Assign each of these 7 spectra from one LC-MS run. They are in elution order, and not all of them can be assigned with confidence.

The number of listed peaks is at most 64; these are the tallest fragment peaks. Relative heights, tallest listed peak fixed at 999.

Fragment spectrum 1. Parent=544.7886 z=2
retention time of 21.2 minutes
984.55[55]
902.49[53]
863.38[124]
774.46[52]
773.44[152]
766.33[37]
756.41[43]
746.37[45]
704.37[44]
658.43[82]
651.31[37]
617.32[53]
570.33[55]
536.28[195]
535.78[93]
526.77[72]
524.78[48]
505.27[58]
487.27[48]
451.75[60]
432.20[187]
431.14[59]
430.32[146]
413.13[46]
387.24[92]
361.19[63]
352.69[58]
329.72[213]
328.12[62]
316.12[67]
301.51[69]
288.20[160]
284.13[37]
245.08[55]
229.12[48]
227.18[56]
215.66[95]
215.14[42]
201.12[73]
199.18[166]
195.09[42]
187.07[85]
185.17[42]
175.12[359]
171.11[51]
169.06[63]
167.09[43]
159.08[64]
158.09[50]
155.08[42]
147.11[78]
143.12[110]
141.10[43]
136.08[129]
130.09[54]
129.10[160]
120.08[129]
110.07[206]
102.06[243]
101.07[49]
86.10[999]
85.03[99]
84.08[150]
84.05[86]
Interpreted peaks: 175.12 = y1 | 288.20 = y2 | 658.43 = y5 | 329.72 = y5++ | 773.44 = y6 | 902.49 = y7 | 451.75 = y7++ | 187.07 = b2 | 316.12 = b3 | 431.14 = b4 | 158.09 = y1-NH3 | 169.06 = b2-H2O | 413.13 = b4-H2O | 159.08 = a2 | 535.78 = parent-H2O++ | 536.28 = parent-NH3++ | 201.12 = int. DL-CO | 229.12 = int. DL | 84.05 = immonium E-H2O | 84.08 = immonium K-NH3 | 86.10 = immonium L/I | 102.06 = immonium E
Candidates: {"(+27.99)-ASEDLEKLR": "80%"}

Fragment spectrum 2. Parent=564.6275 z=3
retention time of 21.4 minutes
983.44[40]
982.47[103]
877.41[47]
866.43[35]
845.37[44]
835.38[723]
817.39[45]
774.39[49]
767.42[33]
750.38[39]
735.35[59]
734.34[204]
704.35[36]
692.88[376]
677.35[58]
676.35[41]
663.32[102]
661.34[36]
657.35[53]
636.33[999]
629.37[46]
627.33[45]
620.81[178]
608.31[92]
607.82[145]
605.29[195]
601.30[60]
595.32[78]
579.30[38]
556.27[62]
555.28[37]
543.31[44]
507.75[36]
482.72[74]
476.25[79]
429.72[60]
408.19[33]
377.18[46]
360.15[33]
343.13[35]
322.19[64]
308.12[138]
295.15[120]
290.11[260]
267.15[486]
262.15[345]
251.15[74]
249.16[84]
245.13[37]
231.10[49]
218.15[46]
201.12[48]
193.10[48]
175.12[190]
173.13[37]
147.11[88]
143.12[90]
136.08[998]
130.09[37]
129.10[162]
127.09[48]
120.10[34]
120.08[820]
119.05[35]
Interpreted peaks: 175.12 = y1 | 262.15 = y2 | 595.32 = y5 | 579.30 = y10++ | 607.82 = y11++ | 636.33 = y12++ | 692.88 = y13++ | 308.12 = b3 | 245.13 = y2-NH3 | 408.19 = y3-NH3 | 627.33 = y12-H2O++ | 290.11 = b3-H2O | 750.38 = b15-H2O++ | 136.08 = immonium Y
Candidates: {"GSYLGGYSAGR(+28.03)GIYSR": "35%"}

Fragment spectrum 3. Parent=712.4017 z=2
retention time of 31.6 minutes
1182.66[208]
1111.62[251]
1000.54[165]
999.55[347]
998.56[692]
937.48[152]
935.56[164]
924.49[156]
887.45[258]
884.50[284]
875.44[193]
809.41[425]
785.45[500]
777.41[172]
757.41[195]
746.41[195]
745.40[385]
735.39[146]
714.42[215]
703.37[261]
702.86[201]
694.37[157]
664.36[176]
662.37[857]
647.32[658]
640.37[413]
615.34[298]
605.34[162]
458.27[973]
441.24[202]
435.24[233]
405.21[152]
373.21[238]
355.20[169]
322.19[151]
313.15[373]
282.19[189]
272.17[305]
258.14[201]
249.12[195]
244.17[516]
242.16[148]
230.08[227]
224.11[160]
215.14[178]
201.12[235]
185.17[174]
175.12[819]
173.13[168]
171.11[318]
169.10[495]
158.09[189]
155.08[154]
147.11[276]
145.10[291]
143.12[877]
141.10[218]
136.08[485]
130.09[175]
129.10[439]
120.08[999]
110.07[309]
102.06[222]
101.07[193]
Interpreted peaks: 175.12 = y1 | 322.19 = y2 | 615.34 = y4 | 714.42 = y5 | 785.45 = y6 | 884.50 = y7 | 998.56 = y8 | 1111.62 = y9 | 1182.66 = y10 | 640.37 = y11++ | 313.15 = b4 | 158.09 = y1-NH3 | 224.11 = b3-H2O | 703.37 = parent-H2O++ | 110.07 = immonium H | 120.08 = immonium F
Candidates: {"GSPAINVAVH(+57.02)VFR": "75%"}

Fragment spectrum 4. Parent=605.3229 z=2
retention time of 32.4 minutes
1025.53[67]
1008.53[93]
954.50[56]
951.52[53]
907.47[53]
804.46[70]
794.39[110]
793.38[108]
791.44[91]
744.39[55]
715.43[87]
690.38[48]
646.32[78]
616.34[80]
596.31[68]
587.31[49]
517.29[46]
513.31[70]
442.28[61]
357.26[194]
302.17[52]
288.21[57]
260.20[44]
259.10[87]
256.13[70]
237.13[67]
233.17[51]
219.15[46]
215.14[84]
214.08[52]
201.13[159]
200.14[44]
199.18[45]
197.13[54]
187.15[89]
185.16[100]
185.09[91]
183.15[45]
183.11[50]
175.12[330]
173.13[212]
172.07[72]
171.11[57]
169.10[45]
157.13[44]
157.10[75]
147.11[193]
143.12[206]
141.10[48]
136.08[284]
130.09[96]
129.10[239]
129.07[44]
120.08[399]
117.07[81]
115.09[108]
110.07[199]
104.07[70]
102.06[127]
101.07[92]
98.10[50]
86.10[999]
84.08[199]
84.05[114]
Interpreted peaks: 175.12 = y1 | 690.38 = y5 | 791.44 = y6 | 954.50 = y7 | 1025.53 = y8 | 185.09 = b2 | 256.13 = b3 | 1008.53 = y8-NH3 | 157.10 = a2 | 596.31 = parent-H2O++ | 86.10 = immonium L/I | 136.08 = immonium Y
Candidates: {"SPAYTLVW(+15.99)TR": "55%"}

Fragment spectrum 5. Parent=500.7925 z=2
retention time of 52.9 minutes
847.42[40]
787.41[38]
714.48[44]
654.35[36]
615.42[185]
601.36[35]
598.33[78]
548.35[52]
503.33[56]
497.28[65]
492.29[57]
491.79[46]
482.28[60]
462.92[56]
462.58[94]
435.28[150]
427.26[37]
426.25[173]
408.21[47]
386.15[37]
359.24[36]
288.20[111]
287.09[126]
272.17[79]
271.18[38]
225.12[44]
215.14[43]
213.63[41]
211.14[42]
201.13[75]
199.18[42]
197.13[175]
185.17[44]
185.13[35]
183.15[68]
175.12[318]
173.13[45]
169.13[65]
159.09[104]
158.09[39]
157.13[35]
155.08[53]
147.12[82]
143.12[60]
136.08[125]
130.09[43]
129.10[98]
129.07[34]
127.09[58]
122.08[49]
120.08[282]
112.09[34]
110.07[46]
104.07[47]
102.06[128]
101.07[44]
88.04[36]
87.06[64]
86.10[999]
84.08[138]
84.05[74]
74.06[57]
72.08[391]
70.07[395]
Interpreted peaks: 175.12 = y1 | 288.20 = y2 | 615.42 = y5 | 714.48 = y6 | 287.09 = b2 | 386.15 = b3 | 158.09 = y1-NH3 | 271.18 = y2-NH3 | 491.79 = parent-H2O++ | 72.08 = immonium V | 74.06 = immonium T | 84.05 = immonium E-H2O | 86.10 = immonium L/I | 102.06 = immonium E | 112.09 = immonium R-NH3 | 492.29 = parent-H2O++ iso1
Candidates: {"(+27.99)-EEVITLIR": "90%"}
Theoretical neutral mass: 999.5601 Da
Precursor error: +10.4 ppm
Share of listed intensity explained: 42%
Order taken from the database: E1-E2, I4-L6

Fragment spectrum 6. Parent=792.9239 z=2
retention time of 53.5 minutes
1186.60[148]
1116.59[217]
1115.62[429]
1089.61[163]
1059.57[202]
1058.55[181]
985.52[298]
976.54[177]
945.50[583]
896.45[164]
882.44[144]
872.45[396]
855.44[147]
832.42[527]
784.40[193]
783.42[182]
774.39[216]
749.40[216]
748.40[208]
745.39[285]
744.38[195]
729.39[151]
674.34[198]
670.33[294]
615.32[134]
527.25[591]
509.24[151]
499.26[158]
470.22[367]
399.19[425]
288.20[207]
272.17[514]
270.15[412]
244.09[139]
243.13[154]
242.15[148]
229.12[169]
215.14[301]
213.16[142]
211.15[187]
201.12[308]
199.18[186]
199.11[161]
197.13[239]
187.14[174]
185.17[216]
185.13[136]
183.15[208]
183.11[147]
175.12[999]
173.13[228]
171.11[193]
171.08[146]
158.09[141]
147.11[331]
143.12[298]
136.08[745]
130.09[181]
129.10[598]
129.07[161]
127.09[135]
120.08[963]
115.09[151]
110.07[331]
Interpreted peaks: 175.12 = y1 | 674.34 = y5 | 745.39 = y6 | 832.42 = y7 | 945.50 = y8 | 1115.62 = y10 | 270.15 = b2 | 399.19 = b3 | 470.22 = b4 | 527.25 = b5 | 158.09 = y1-NH3 | 509.24 = b5-H2O | 242.15 = a2 | 784.40 = parent-NH3++
Candidates: {"(+27.99)-LQEAGILSAEELQR": "90%"}
Theoretical neutral mass: 1583.8155 Da
Precursor error: +11.2 ppm
Share of listed intensity explained: 31%
Order taken from the database: L1-Q2, E10-Q13

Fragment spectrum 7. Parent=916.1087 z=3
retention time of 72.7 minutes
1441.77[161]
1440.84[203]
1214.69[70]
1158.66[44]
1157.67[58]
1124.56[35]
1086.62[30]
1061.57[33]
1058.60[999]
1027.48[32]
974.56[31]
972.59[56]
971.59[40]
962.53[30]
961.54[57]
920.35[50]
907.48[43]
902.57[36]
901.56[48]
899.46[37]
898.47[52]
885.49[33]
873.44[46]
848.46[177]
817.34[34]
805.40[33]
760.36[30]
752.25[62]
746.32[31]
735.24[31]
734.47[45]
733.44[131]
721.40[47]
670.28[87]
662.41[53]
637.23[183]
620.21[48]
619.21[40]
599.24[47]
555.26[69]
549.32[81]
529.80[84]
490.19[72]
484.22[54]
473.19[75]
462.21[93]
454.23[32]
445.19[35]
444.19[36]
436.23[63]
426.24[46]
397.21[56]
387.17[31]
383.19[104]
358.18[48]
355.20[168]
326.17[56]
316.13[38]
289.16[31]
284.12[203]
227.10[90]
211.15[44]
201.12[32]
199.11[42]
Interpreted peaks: 289.16 = y3 | 436.23 = y4 | 549.32 = y5 | 662.41 = y6 | 733.44 = y7 | 848.46 = y8 | 961.54 = y9 | 1058.60 = y10 | 529.80 = y10++ | 1157.67 = y11 | 1214.69 = y12 | 490.19 = b4 | 637.23 = b5 | 752.25 = b6 | 920.35 = b8 | 619.21 = b5-H2O | 620.21 = b5-NH3 | 735.24 = b6-NH3 | 462.21 = a4 | 199.11 = int. PE-CO | 211.15 = int. PI | 227.10 = int. PE | 284.12 = int. DPA | 316.13 = int. WE | 326.17 = int. PID | 358.18 = int. PIM(+15.99) | 383.19 = int. PEGV | 397.21 = int. PIDA | 484.22 = int. PAWE | 555.26 = int. PAWEA
Candidates: {"QC(+47.98)PIM(+15.99)DPAWEAPEGVPIDAIIFGGR": "80%", "QC(+47.98)P(+15.99)IMDPAWEAPEGVPIDAIIFGGR": "5%"}
The peaks do not settle the modification site.

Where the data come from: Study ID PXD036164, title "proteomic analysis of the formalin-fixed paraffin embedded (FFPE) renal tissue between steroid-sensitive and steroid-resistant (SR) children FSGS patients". Sample source (organism): Homo sapiens. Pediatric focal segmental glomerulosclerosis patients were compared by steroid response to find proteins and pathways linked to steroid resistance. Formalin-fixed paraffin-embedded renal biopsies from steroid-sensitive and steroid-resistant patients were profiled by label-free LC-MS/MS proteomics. Sample conditions: material: kidney biopsy, formalin-fixed paraffin-embedded; clinical group: focal segmental glomerulosclerosis (children). Proteins were cut into peptides with trypsin. The peptide ions were fragmented by HCD; the mass spectrometer was Q Exactive HF.